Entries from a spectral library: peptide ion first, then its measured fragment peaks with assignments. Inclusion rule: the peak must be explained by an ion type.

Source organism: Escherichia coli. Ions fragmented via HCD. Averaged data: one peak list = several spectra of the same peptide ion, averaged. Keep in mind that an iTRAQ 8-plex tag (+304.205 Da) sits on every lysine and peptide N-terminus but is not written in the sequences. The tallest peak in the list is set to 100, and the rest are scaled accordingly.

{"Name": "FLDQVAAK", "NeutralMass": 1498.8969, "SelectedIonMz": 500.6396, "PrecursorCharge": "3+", "masses": [101.07, 229.12, 244.09, 305.21, 424.29, 451.32, 452.28, 522.36, 565.37, 593.39, 680.39, 780.46, 808.45], "heights": [29, 20, 21, 36, 16, 88, 100, 57, 39, 53, 67, 13, 71], "ann": ["Q immonium", "int(LD)", "int(DQ)", "whole tag", "a1", "y1", "b1", "y2", "b2", "y3", "b3", "a4", "b4"]}
Confidence: 99%

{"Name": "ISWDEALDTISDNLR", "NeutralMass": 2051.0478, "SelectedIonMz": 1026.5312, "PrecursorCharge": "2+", "masses": [159.09, 175.12, 305.21, 390.30, 402.25, 418.30, 487.32, 505.33, 806.44, 818.44, 933.47, 935.48, 1117.59, 1246.64, 1361.65, 1547.74, 1634.78, 1747.87, 1748.86], "heights": [14, 44, 41, 22, 75, 100, 13, 20, 21, 50, 14, 12, 16, 27, 13, 15, 41, 25, 36], "ann": ["W immonium", "y1", "whole tag", "a1", "y3", "b1", "b2-H2O", "b2", "b4", "y7", "y8", "b5", "y10", "y11", "y12", "y13", "y14", "b13-NH3", "b13-NH3 13C"]}
Confidence: 99%